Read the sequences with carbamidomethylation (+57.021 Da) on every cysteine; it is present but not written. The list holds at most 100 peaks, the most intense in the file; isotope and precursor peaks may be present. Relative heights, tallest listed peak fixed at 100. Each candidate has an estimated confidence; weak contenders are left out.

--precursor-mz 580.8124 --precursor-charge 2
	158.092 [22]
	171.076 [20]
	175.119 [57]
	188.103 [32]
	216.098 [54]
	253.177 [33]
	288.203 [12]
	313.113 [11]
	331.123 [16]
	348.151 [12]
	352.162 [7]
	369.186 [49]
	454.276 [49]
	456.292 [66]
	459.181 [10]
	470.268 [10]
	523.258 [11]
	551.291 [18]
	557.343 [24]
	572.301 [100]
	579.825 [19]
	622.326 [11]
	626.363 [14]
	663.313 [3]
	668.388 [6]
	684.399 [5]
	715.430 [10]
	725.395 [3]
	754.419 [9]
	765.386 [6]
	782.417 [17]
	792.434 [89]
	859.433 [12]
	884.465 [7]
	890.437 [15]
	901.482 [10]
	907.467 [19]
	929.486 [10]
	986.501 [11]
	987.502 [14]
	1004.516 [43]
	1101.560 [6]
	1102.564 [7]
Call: RPDGLVSGFGR
ID confidence: 99%
Alternatives: none in contention
Modified residues: none; Formula: C50H81N17O15; Calculated mass: 1159.6098 Da; Precursor error: +0.4 ppm; Species: Salmo salar; Precursor neutral mass: 1159.610 Da
Ions assigned:
ion	m/z
y1-NH3	158.092
y1	175.119
b3-NH3	352.162
b3	369.186
y5	523.258
parent-NH3^2+	572.301
y6	622.326
b7	725.395
a8	754.419
b8-NH3	765.386
b8	782.417
y8	792.434
y9-NH3	890.437
a9	901.482
y9	907.467
b9	929.486
b10	986.501
y10-NH3	987.502
y10	1004.516

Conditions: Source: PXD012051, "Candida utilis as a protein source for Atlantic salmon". The sample comes from Salmo salar. Conditions of this sample: material: blood plasma. Digestion: trypsin. The mass spectrometer was Q Exactive.